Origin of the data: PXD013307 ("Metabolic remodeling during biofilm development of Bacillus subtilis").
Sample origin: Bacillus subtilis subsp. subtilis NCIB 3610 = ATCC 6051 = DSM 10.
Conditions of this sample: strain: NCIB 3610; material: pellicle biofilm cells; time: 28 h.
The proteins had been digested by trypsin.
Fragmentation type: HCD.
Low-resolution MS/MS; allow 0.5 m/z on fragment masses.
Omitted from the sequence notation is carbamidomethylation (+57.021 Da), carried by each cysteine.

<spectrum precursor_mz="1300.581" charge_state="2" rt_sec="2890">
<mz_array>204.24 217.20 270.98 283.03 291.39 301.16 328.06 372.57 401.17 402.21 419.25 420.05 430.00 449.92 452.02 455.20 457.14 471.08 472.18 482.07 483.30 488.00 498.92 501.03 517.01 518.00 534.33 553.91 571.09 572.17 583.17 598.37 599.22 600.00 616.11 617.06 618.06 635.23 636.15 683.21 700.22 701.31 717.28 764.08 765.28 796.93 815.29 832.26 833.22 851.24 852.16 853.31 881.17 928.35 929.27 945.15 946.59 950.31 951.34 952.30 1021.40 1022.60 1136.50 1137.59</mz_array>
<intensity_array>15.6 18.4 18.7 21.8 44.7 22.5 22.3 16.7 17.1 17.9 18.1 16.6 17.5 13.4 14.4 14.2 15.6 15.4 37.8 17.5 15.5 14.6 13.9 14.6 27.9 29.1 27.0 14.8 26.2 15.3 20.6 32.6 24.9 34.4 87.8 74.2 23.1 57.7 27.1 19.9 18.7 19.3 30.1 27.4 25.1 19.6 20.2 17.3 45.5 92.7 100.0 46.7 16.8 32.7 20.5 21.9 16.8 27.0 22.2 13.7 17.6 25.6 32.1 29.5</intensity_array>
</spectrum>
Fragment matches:
851.24: y8+
616.11: b6+
635.23: y6+
928.35: b9-NH3+
1136.50: y11+
717.28: b7+
517.01: b5+
764.08: y7+
636.15: y6+ isotope
950.31: y9+
534.33: y5+
328.06: b3-H2O+
945.15: b9+
929.27: b9-NH3+ isotope
815.29: b8-NH3+
700.22: b7-NH3+
217.20: b2+
419.25: y4+
1021.40: y10+
832.26: b8+
401.17: y4-H2O+
204.24: y2+
Shortlist:
  DTEGNVTDIAYDGLDAVSETDQSGK [0.99]
Theoretical neutral mass: 2599.1409 Da
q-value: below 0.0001
Protein match: tRNA nuclease WapA (wapA, Q07833)
Protein positions: 1241-1265
Neutral mass: 2599.147 Da
Residues the ladder does not order: D1-T2, E3-N5, A10-L14, Q22-S23, G24-K25